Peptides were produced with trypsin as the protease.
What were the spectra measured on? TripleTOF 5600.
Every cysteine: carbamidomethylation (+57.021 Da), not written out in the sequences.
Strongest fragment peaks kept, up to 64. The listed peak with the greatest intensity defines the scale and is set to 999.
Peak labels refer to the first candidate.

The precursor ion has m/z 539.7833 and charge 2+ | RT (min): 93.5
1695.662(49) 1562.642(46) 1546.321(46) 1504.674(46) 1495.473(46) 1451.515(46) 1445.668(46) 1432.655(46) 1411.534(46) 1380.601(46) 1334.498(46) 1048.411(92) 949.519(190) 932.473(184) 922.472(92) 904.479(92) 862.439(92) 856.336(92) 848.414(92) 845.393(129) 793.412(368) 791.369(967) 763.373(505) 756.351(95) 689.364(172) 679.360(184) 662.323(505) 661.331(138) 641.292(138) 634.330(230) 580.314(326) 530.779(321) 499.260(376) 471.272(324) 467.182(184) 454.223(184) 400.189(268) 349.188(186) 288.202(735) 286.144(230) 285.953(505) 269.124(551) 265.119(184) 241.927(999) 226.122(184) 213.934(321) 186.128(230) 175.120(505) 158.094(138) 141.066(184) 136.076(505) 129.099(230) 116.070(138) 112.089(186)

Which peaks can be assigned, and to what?
- Imm-Y, 136.076
- y1-NH3, 158.094
- y1, 175.120
- b2-NH3, 269.124
- y2, 288.202
- b3, 400.189
- b4, 499.260
- precursor-H2O++, 530.779
- y4, 580.314
- a5, 634.330
- b5, 662.323
- a6, 763.373
- b6, 791.369
- y6, 793.412
- y7, 949.519

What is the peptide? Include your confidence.
1. ERNVYELR (confidence 0.99)